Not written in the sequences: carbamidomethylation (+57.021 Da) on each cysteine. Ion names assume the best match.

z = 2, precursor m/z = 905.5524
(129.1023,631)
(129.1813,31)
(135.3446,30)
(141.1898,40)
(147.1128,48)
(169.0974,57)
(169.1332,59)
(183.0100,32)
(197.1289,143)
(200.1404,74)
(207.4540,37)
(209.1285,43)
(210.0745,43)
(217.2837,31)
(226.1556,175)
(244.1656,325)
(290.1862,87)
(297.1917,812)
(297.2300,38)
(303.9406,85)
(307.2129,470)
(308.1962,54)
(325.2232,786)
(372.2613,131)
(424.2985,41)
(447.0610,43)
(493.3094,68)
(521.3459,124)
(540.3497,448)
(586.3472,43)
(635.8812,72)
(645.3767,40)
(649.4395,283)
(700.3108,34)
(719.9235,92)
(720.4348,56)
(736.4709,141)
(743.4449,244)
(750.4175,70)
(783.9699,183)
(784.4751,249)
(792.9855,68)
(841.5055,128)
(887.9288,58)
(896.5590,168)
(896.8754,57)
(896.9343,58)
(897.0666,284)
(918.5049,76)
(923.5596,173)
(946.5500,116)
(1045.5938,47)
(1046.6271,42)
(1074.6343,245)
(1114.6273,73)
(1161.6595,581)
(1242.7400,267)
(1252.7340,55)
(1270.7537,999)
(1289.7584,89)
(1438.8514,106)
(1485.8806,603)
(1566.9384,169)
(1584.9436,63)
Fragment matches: 147.1128 = y1 +K | 244.1656 = y2 +P | 372.2613 = y3 +K | 540.3497 = y5 +PA | 736.4709 = y7 +PV | 1161.6595 = y11 | 1289.7584 = y12 +K | 645.3767 = y12(2+) | 1485.8806 = y14 +PV | 743.4449 = y14(2+) | 1584.9436 = y15 +V | 792.9855 = y15(2+) | 841.5055 = y16(2+) +P | 226.1556 = b2 +KP | 325.2232 = b3 +V | 521.3459 = b5 +PV | 649.4395 = b6 +K | 1074.6343 = b10 | 586.3472 = b11(2+) +P | 1270.7537 = b12 +V | 635.8812 = b12(2+) | 1438.8514 = b14 +PA | 719.9235 = b14(2+) | 1566.9384 = b15 +K | 783.9699 = b15(2+) | 129.1023 = y1-18 | 209.1285 = b2-17 | 307.2129 = b3-18 | 308.1962 = b3-17 | 1252.7340 = b12-18 | 297.2300 = a3 | 169.0974 = internal-PA | 169.1332 = internal-PV-28 | 197.1289 = internal-PV | 200.1404 = internal-AK | 297.1917 = internal-KPA | 784.4751 = b15(2+)+i
Best match: KPVPVKPAQEPVPAKPK, probability 99%
Modifications: none
Mass error: +1.4 ppm
Matched intensity: 81%
Cleavages seen: 11 of 16
Protein match: Titin (Ttn, A2ASS6)
Location: 10665-10681
Protein's organism: Mus musculus
Residues the ladder does not order: P4-V5, P7-E10, P13-A14

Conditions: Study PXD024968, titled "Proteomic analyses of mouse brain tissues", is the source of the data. The origin of the sample is Mus musculus. The peptides result from digestion with trypsin. Instrument = Q Exactive HF; fragmentation = HCD.